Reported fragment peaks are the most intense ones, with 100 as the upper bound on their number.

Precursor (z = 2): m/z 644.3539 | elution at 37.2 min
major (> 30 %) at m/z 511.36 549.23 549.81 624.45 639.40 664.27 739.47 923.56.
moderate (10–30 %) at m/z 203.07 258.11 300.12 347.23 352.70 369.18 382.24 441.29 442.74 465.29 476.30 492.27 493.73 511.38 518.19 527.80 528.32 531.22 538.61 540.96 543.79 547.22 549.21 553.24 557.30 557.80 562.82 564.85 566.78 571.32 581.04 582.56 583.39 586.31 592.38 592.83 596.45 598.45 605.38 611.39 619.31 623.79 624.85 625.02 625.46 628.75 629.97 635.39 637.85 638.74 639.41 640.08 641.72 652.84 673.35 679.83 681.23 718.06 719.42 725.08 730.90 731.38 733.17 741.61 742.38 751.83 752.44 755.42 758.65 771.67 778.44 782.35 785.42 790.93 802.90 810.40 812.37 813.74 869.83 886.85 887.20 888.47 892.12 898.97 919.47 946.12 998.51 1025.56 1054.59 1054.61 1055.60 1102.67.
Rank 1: GVLKLLDPSMSQ - 0.99
PTMs: none
Calculated mass: 1286.6904 Da
Matched intensity: 26%
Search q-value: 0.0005
Observed mass: 1286.693 Da
Marked peaks: internal DPS at 300.12, b5 at 511.36, b10(2+) at 527.80, y5-H2O at 531.22, y5 at 549.23, y10-H2O(2+) at 557.30, y10-NH3(2+) at 557.80, b11(2+) at 571.32, a6 at 596.45, b6 at 624.45, y6 at 664.27, b7 at 739.47, b9 at 923.56, b10 at 1054.59, b10 13C at 1055.60

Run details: Origin (species): Mus musculus. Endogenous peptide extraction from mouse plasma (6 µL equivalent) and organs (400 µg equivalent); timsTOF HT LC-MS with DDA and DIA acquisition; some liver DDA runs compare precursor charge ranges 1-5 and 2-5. Conditions of this sample: material: liver; extract: endogenous peptide extract. Enzyme field: none; sample not digested. Instrument = timsTOF HT.